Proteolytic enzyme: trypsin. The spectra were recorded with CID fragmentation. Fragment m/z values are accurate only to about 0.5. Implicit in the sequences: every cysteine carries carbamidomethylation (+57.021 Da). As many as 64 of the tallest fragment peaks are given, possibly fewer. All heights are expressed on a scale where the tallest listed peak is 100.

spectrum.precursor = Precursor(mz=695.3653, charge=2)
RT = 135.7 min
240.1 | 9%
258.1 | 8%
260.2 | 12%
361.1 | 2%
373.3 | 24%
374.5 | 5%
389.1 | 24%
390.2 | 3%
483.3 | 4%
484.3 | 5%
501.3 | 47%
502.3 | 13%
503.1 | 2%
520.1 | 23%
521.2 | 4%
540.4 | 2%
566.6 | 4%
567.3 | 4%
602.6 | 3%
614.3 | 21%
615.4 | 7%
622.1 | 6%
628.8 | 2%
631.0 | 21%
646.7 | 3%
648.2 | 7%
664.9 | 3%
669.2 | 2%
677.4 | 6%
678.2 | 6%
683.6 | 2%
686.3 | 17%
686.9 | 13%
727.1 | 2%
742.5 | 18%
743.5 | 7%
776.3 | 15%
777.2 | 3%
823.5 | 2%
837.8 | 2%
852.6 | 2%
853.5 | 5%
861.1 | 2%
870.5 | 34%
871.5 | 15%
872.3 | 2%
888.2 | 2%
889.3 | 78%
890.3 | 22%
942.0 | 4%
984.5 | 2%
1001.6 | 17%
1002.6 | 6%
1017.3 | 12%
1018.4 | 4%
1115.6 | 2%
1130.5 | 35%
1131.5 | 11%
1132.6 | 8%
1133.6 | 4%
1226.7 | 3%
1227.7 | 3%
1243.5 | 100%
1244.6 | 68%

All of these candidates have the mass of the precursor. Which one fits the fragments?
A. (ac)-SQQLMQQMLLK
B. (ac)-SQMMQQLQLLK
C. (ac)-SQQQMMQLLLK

Answer: B, (ac)-SQMMQQLQLLK. Counting the matched b and y ions gives 10 for A, 19 for B and 12 for C.

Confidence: 0.99
Interpreted peaks: [(260.2, "y2"), (373.3, "y3"), (501.3, "y4"), (614.3, "y5"), (742.5, "y6"), (870.5, "y7"), (1001.6, "y8"), (631.0, "y10²⁺"), (258.1, "b2"), (389.1, "b3"), (520.1, "b4"), (648.2, "b5"), (776.3, "b6"), (889.3, "b7"), (1017.3, "b8"), (1130.5, "b9"), (1243.5, "b10"), (483.3, "y4-H2O"), (484.3, "y4-NH3"), (853.5, "y7-NH3"), (984.5, "y8-NH3"), (1115.6, "y9-NH3"), (240.1, "b2-H2O"), (1226.7, "b10-NH3"), (361.1, "a3"), (686.3, "prec-H2O²⁺"), (374.5, "y3 isotope"), (390.2, "b3 isotope"), (502.3, "y4 isotope"), (521.2, "b4 isotope"), (615.4, "y5 isotope"), (743.5, "y6 isotope"), (777.2, "b6 isotope"), (871.5, "y7 isotope"), (890.3, "b7 isotope"), (1002.6, "y8 isotope"), (1018.4, "b8 isotope"), (1131.5, "b9 isotope"), (1227.7, "b10-NH3 isotope"), (1244.6, "b10 isotope")]